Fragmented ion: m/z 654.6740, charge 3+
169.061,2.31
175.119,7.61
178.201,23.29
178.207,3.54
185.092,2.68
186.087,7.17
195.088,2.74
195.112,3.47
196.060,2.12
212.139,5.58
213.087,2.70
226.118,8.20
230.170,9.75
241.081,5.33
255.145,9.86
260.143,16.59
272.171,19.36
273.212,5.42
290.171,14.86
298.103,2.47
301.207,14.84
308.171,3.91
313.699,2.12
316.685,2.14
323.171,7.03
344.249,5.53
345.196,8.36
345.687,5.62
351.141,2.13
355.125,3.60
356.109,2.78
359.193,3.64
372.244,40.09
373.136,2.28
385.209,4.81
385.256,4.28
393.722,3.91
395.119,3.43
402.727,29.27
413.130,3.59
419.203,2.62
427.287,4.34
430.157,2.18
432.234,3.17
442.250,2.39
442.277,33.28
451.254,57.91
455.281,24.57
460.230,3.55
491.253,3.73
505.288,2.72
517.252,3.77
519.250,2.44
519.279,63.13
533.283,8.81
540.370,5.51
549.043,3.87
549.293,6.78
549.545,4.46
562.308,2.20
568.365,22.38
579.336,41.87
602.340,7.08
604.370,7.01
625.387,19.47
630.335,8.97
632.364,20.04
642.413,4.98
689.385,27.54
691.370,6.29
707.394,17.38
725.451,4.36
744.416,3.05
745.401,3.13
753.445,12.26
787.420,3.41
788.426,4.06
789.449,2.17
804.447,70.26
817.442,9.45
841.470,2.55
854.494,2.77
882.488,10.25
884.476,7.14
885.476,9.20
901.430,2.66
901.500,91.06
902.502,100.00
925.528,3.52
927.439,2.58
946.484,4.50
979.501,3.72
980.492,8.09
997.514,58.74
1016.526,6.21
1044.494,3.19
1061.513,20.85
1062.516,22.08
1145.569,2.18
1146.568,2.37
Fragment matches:
| m/z | ion |
|---|---|
| 175.119 | y1 |
| 272.171 | y2 |
| 385.256 | y3 |
| 442.277 | y4 |
| 579.336 | y5 |
| 290.171 | y5²⁺ |
| 707.394 | y6 |
| 804.447 | y7 |
| 402.727 | y7²⁺ |
| 901.500 | y8 |
| 451.254 | y8²⁺ |
| 1016.526 | y9 |
| 1145.569 | y10 |
| 301.207 | b1 |
| 372.244 | b2 |
| 519.279 | b3 |
| 632.364 | b4 |
| 689.385 | b5 |
| 817.442 | b6 |
| 946.484 | b7 |
| 1061.513 | b8 |
| 255.145 | y2-NH3 |
| 562.308 | y5-NH3 |
| 345.687 | y6-NH3²⁺ |
| 787.420 | y7-NH3 |
| 884.476 | y8-NH3 |
| 455.281 | b3-CH4SO |
| 568.365 | b4-CH4SO |
| 625.387 | b5-CH4SO |
| 753.445 | b6-CH4SO |
| 882.488 | b7-CH4SO |
| 997.514 | b8-CH4SO |
| 1044.494 | b8-NH3 |
| 273.212 | a1 |
| 344.249 | a2 |
| 604.370 | a4 |
| 789.449 | a6 |
| 185.092 | int. DP-CO |
| 186.087 | int. GQ |
| 195.088 | int. HG |
| 195.112 | int. PP |
| 213.087 | int. DP |
| 226.118 | int. PQ |
| 308.171 | int. HGL |
| 323.171 | int. PPQ |
| 355.125 | int. QED-H2O |
| 373.136 | int. QED |
| 430.157 | int. GQED |
| 460.230 | int. PPQH |
| 517.252 | int. PPQHG |
| 533.283 | int. PQHGL |
| 630.335 | int. PPQHGL |
| 230.170 | tag ion |
| 902.502 | y8 iso1 |
| 1062.516 | b8 iso1 |
| 1146.568 | y10 iso1 |
Peptide: (+229.16)-AAM(+15.99)LGQEDPPQHGLPR [0.99]
Elemental formula: C81[13C]4H137N24[15N]O26S; Calculated mass: 1960.9992 Da; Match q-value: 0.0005; Source protein: Fatty acid synthase (Fasn, P19096); Protein positions: 1160-1175; Precursor neutral mass: 1961.000 Da

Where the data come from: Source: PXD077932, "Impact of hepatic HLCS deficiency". Sample species: Mus musculus. Sample conditions: run type: fraction series; material: liver; genotype: Hlcs floxed; time: 24 h fasted; tmt mix: eGFP-injected control and iCre-injected Hlcs liver knockout; fraction: 22. Cleavage enzyme: trypsin. These are HCD spectra acquired on Orbitrap Fusion Lumos.